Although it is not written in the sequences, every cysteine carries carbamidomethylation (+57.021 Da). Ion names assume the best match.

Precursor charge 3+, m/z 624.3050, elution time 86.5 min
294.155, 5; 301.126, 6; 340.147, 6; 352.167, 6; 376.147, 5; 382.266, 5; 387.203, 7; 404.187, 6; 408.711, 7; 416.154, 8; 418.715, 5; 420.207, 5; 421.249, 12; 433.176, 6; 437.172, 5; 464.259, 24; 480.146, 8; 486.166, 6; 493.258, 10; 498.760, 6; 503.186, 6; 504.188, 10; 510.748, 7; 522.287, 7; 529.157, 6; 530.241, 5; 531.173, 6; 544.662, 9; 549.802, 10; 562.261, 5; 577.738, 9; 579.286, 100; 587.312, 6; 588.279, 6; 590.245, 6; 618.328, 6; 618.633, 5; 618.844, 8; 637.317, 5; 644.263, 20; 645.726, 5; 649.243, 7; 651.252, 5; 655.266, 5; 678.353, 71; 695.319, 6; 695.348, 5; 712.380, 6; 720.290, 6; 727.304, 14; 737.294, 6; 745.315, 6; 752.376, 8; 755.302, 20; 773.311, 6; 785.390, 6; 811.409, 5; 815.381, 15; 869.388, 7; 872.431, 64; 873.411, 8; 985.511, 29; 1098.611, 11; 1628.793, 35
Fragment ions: y4 at 464.259 | y5 +D at 579.286 | y6 +V at 678.353 | y8 +GH at 872.431 | y9 +L at 985.511 | y9 2+ at 493.258 | y10 +L at 1098.611 | y10 2+ at 549.802 | y11 2+ +H at 618.328 | y14 +DDY at 1628.793 | b6 at 773.311 | y5-NH3 at 562.261 | b3-H2O at 340.147 | b6-H2O at 755.302 | b10-H2O 2+ at 588.279 | b12-H2O 2+ at 695.319 | a6 at 745.315 | prec-NH3 3+ at 618.633 | internal-GHV at 294.155 | internal-YH at 301.126 | internal-DYH at 416.154
Interpretation: ELDDYHLLGHVDAAFR, probability 99%
Chemical formula: C84H123N23O26
Error: -4.2 ppm
Matched intensity: 59%
Bonds covered: 8 of 15
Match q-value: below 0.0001
Neutral mass: 1869.893 Da
Residues the ladder does not order: E1-L2, D3-Y5, G9-H10, A13-R16

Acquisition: Digested with trypsin. Spectra were acquired on timsTOF Pro.